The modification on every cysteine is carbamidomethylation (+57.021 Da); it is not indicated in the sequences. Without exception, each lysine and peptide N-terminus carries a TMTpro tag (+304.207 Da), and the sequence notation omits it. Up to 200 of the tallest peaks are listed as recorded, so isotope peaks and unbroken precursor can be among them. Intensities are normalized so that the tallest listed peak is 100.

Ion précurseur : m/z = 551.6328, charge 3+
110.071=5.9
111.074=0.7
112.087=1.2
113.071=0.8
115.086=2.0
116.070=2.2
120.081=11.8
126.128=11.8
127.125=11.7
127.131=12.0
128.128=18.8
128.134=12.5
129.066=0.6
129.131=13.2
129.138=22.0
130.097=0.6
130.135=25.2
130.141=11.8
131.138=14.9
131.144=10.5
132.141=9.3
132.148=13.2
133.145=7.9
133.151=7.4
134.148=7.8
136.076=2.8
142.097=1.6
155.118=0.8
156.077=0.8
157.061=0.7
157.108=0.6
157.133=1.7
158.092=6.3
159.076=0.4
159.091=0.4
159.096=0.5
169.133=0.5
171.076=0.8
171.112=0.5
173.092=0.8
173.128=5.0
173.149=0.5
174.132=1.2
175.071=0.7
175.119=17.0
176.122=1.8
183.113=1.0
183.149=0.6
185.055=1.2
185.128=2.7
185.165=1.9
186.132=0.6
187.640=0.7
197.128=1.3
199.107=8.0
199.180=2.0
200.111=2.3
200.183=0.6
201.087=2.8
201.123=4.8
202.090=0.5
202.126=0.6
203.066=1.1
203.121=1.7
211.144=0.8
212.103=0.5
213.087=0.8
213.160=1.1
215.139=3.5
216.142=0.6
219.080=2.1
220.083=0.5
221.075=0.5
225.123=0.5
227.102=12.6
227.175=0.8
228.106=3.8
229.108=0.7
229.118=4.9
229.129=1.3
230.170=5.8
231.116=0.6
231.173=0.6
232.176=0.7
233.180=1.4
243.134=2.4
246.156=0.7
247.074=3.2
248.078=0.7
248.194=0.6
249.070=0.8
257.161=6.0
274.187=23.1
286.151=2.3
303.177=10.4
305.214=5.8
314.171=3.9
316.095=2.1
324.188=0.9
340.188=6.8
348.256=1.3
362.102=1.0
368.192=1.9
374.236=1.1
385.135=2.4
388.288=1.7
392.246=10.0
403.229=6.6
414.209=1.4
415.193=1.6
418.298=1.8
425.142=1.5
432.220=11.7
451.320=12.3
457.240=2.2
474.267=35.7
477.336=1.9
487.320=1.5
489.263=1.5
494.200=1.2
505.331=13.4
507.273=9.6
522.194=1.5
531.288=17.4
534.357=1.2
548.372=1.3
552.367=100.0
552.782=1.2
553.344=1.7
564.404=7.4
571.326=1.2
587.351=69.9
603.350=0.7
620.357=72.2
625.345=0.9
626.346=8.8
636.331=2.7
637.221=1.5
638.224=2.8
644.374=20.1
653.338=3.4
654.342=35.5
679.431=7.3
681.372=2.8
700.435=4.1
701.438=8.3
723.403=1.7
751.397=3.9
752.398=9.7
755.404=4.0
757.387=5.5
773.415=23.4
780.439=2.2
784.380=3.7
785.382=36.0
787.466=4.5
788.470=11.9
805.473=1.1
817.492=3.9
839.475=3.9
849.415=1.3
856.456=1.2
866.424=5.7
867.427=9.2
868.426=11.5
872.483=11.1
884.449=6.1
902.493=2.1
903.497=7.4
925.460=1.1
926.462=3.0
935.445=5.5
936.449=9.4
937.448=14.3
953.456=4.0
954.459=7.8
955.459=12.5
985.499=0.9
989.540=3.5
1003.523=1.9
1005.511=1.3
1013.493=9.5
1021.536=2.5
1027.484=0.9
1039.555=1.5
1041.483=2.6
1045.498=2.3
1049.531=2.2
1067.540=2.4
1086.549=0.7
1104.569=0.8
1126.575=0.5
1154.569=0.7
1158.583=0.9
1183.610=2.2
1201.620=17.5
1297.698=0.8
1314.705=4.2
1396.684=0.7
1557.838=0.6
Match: SLDMDSIIAEVR
Conf.: very high, 99%
Elemental formula: C64[13C]7H122N16[15N]2O24S
Theoretical neutral mass: 1651.8776 Da
Backbone bonds with an ion: 11 of 11
Interpreted peaks: {"620.36": "b(3)", "587.35": "y(5)", "474.27": "y(4)", "130.14": "reporter", "274.19": "y(2)", "129.14": "reporter", "128.13": "reporter", "175.12": "y(1)", "131.14": "reporter", "505.33": "b(2)", "129.13": "reporter", "132.15": "reporter", "128.13": "reporter", "127.13": "reporter", "130.14": "reporter", "126.13": "reporter", "127.13": "reporter", "131.14": "reporter", "392.25": "b(1)", "132.14": "reporter", "133.15": "reporter", "134.15": "reporter", "133.15": "reporter", "403.23": "y(3)", "158.09": "y(1)-NH3", "257.16": "y(2)-NH3", "305.21": "cleaved tag", "866.42": "b(5)", "935.45": "b(6)-H2O", "787.47": "y(7)", "700.44": "y(6)", "953.46": "b(6)", "314.17": "internal IAE", "751.40": "b(4)", "457.24": "y(4)-NH3", "902.49": "y(8)", "477.34": "a(2)", "176.12": "y(1) 13C", "723.40": "a(4)", "487.32": "b(2)-H2O", "112.09": "imm. R-NH3", "925.46": "a(6)", "362.10": "internal DMD", "157.11": "y(1)-H2O", "159.10": "y(1)-NH3 13C"}

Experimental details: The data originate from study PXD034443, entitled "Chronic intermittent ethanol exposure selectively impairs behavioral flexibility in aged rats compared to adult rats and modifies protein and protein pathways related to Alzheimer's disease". Sample source (organism): Rattus norvegicus. The peptides result from digestion with trypsin. Tandem mass spectra were obtained on Q Exactive HF.